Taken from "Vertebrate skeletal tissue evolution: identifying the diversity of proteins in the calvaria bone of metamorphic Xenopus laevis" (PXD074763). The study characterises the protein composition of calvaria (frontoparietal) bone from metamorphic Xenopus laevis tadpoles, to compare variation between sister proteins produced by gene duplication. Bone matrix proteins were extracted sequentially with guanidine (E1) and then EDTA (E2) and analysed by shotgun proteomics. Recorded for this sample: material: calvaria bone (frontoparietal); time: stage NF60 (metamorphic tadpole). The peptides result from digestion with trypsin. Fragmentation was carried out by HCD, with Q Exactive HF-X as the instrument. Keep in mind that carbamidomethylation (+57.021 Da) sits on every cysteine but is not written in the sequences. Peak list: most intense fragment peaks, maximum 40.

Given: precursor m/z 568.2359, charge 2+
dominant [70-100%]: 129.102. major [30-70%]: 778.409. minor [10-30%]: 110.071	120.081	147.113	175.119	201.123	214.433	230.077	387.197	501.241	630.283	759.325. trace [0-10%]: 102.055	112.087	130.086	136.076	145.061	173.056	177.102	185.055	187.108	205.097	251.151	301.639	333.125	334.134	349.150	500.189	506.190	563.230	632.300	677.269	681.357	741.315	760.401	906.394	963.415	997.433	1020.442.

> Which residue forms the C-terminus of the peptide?
R (arginine).

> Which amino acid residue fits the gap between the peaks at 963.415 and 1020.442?
Measured gap 57.027 versus residue mass 57.021: a match to glycine (G).

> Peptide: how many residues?
10 residues.

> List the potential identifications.
N[Deamidated]GGFEENPDR
Confidence: near certain

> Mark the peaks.
102.055 → Imm-E
112.087 → Imm-R-NH3
120.081 → Imm-F
145.061 → a2
173.056 → b2
175.119 → y1
230.077 → b3
387.197 → y3
501.241 → y4
506.190 → b5
630.283 → y5
741.315 → y6-H2O
759.325 → y6
906.394 → y7
963.415 → y8
1020.442 → y9